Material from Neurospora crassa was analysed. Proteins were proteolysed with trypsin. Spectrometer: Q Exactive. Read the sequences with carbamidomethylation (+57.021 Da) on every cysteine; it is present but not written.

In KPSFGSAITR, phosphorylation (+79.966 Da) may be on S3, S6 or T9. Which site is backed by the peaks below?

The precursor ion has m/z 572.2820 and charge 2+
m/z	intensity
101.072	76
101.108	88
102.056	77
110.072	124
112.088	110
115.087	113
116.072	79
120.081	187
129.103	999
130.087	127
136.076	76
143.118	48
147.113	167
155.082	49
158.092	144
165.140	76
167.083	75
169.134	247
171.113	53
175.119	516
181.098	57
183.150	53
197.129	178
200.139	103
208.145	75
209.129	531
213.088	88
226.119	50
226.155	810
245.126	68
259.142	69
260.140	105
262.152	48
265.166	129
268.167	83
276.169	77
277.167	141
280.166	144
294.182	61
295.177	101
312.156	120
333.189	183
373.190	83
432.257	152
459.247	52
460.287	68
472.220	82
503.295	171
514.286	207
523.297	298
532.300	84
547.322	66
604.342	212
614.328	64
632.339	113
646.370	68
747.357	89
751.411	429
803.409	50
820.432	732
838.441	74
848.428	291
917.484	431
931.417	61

site: S3 | peptide: KPS[Phospho]FGSAITR. For y5 at 547.322, y6 at 604.342 and y7 at 751.411, S3 gives a match and placement on S6 gives none. The site that agrees with y2 at 276.169, y6 at 604.342 and y7 at 751.411 is S3 and not T9.

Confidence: firm
Labelled peaks: y1 = 175.119, y2 = 276.169, y4 = 460.287, y5 = 547.322, y6 = 604.342, y7 = 751.411, b2 = 226.155, y1-NH3 = 158.092, y2-NH3 = 259.142, y8-H3PO4 = 820.432, y9-H3PO4 = 917.484, y9-H3PO4^2 = 459.247, b2-H2O = 208.145, b2-NH3 = 209.129, b3-H3PO4 = 295.177, a1 = 101.108, prec-H3PO4^2 = 523.297, imm R-NH3 = 112.088, imm F = 120.081